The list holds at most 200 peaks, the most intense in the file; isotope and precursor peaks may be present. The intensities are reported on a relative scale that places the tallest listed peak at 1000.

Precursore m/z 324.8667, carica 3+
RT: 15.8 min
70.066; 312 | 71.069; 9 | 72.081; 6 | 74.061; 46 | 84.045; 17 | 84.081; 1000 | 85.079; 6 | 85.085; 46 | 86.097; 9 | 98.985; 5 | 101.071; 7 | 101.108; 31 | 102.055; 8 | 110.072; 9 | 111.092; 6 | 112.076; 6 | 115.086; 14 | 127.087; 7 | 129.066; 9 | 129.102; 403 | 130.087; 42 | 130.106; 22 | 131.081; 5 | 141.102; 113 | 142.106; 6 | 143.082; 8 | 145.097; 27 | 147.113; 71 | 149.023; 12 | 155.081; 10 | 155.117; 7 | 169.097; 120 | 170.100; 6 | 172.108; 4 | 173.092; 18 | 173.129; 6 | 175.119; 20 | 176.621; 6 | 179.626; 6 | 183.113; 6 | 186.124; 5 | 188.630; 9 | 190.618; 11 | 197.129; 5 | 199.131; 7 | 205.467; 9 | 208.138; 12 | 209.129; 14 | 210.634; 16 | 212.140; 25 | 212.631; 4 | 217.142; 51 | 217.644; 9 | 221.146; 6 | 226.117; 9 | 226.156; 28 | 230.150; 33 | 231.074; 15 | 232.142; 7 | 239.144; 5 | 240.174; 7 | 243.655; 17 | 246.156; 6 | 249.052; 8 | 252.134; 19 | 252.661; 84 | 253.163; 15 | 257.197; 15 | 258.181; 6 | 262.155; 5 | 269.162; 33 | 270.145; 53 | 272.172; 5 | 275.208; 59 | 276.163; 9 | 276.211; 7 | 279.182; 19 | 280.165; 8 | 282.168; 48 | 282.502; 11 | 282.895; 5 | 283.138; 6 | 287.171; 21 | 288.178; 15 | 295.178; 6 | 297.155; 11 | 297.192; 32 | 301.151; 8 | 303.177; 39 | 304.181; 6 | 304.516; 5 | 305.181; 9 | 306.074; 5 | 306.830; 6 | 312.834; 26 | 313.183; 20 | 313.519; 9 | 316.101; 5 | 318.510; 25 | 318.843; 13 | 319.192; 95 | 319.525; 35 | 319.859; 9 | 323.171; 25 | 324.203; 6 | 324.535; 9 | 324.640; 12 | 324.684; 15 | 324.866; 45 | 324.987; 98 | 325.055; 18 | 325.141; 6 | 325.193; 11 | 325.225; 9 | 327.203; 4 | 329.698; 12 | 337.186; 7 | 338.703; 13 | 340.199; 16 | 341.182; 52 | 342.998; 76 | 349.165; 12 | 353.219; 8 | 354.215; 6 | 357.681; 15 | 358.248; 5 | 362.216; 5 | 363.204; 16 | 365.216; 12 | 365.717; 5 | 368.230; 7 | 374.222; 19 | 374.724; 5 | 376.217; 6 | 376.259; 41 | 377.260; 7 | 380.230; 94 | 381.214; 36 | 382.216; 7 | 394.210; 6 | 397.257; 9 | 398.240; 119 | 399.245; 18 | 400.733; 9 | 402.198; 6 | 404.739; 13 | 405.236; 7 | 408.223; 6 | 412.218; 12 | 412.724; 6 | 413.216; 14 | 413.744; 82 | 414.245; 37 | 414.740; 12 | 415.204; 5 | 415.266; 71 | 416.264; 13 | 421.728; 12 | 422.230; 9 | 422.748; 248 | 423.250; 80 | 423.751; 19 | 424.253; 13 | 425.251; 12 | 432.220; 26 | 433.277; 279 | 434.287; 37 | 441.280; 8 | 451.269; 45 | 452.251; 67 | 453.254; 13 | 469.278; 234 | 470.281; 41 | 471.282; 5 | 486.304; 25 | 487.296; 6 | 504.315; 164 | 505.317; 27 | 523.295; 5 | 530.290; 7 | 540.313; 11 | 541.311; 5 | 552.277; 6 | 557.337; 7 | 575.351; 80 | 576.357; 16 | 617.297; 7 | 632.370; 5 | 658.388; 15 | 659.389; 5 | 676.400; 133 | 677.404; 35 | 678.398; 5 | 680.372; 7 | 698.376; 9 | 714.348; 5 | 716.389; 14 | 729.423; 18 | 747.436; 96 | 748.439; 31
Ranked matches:
  KPATAAGTKK, probability 0.99
PTMs: none
Formula: C42H77N13O13
Precursor error: +1.9 ppm
Intensity explained: 83%
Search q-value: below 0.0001
Protein: Histone H1.3 (H1-3, P16402)
Protein's organism: Homo sapiens
Order not shown by the fragments: none
Fragment assignments:
mz,ion
147.113,y1
74.061,y1 2+
275.208,y2
376.259,y3
188.630,y3 2+
433.277,y4
217.142,y4 2+
504.315,y5
252.661,y5 2+
575.351,y6
288.178,y6 2+
676.400,y7
338.703,y7 2+
747.436,y8
374.222,y8 2+
422.748,y9 2+
282.168,y9 3+
226.156,b2
297.192,b3
398.240,b4
469.278,b5
540.313,b6
413.744,b9 2+
129.102,y1-H2O
130.087,y1-NH3
257.197,y2-H2O
258.181,y2-NH3
358.248,y3-H2O
179.626,y3-H2O 2+
415.266,y4-H2O
208.138,y4-H2O 2+
486.304,y5-H2O
243.655,y5-H2O 2+
557.337,y6-H2O
658.388,y7-H2O
329.698,y7-H2O 2+
729.423,y8-H2O
365.216,y8-H2O 2+
209.129,b2-NH3
279.182,b3-H2O
280.165,b3-NH3
380.230,b4-H2O
381.214,b4-NH3
190.618,b4-H2O 2+
451.269,b5-H2O
452.251,b5-NH3
680.372,b8-H2O
341.182,b8-NH3 2+
404.739,b9-H2O 2+
101.108,a1
441.280,a5
319.192,prec-NH3 3+
324.866,prec 3+
101.071,int. AG-CO
115.086,int. AA-CO
129.066,int. AG
141.102,int. PA-CO
143.082,int. AA
145.097,int. AT-CO
155.081,int. AT-H2O
169.097,int. PA
173.092,int. AT
212.140,int. TK-H2O
230.150,int. TK
252.134,int. PAT-H2O
269.162,int. GTK-H2O
270.145,int. PAT
287.171,int. GTK
301.151,int. TAAG
412.218,int. PATAA
70.066,immonium P
84.081,immonium K-NH3
71.069,immonium P isotope
85.085,immonium K-NH3 isotope
130.106,y1-H2O isotope
142.106,int. PA-CO isotope
170.100,int. PA isotope
217.644,y4 2+ isotope
253.163,y5 2+ isotope
276.211,y2 isotope
282.502,y9 3+ isotope
319.525,prec-NH3 3+ isotope
319.859,prec-NH3 3+ 2nd isotope
365.717,y8-H2O 2+ isotope
374.724,y8 2+ isotope
377.260,y3 isotope
382.216,b4-NH3 isotope
399.245,b4 isotope
405.236,b9-H2O 2+ isotope
414.245,b9 2+ isotope
423.250,y9 2+ isotope
423.751,y9 2+ 2nd isotope
424.253,y9 2+ 3rd isotope
453.254,b5-NH3 isotope
470.281,b5 isotope
471.282,b5 2nd isotope
505.317,y5 isotope
541.311,b6 isotope
576.357,y6 isotope
659.389,y7-H2O isotope
677.404,y7 isotope
748.439,y8 isotope

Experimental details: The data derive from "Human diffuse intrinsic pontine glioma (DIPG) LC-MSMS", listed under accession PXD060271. Derived from Homo sapiens. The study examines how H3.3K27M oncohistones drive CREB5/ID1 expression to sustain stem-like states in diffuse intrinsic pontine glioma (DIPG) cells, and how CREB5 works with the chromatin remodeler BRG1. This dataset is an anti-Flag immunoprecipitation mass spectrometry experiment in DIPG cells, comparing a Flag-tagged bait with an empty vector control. Enzyme: trypsin. Precursors were fragmented using HCD; instrument: Q Exactive HF.